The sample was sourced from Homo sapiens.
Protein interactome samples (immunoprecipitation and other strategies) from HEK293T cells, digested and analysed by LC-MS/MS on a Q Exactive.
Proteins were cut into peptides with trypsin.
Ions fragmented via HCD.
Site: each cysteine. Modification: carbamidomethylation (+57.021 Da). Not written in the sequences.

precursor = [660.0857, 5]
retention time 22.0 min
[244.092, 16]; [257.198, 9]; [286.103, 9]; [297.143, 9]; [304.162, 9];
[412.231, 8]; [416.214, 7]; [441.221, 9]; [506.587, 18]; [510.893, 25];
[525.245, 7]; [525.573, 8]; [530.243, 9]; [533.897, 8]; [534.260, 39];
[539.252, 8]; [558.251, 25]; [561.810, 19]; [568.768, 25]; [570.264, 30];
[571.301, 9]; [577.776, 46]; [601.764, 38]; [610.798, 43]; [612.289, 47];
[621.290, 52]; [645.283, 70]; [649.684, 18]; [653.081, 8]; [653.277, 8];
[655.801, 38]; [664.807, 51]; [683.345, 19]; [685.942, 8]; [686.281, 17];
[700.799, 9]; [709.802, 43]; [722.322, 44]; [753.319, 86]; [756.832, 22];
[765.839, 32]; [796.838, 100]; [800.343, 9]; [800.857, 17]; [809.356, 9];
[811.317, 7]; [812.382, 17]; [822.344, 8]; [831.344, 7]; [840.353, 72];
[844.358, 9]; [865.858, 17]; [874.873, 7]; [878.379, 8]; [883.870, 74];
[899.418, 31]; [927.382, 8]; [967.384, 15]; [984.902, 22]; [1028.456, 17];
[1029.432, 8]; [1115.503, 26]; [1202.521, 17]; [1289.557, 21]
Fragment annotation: 304.162 [y2] | 441.221 [y3] | 570.264 [y4] | 683.345 [y5] | 812.382 [y6] | 899.418 [y7] | 1028.456 [y8] | 1115.503 [y9] | 558.251 [y9^2] | 1202.521 [y10] | 601.764 [y10^2] | 1289.557 [y11] | 645.283 [y11^2] | 709.802 [y12^2] | 753.319 [y13^2] | 796.838 [y14^2] | 840.353 [y15^2] | 883.870 [y16^2] | 927.382 [y17^2] | 984.902 [y18^2] | 685.942 [y19^3] | 811.317 [y23^3] | 257.198 [b2] | 534.260 [b10^2] | 577.776 [b11^2] | 621.290 [b12^2] | 664.807 [b13^2] | 722.322 [b14^2] | 765.839 [b15^2] | 510.893 [b15^3] | 809.356 [b16^2] | 700.799 [y12-H2O^2] | 831.344 [y15-H2O^2] | 874.873 [y16-H2O^2] | 568.768 [b11-H2O^2] | 612.289 [b12-H2O^2] | 655.801 [b13-H2O^2] | 756.832 [b15-H2O^2] | 800.343 [b16-H2O^2] | 844.358 [b17-NH3^2] | 686.281 [y19^3 13C]
Peptide candidates: {"KKPTHSEGSDSSSN(deam)SSSSSESSSESELEHER": 0.99}
Modifications: deamidation on N14 | Chemical formula: C127H202N40O63 | Source protein: NK-tumor recognition protein (NKTR, P30414) | Species: Homo sapiens | Precursor neutral mass: 3295.392 Da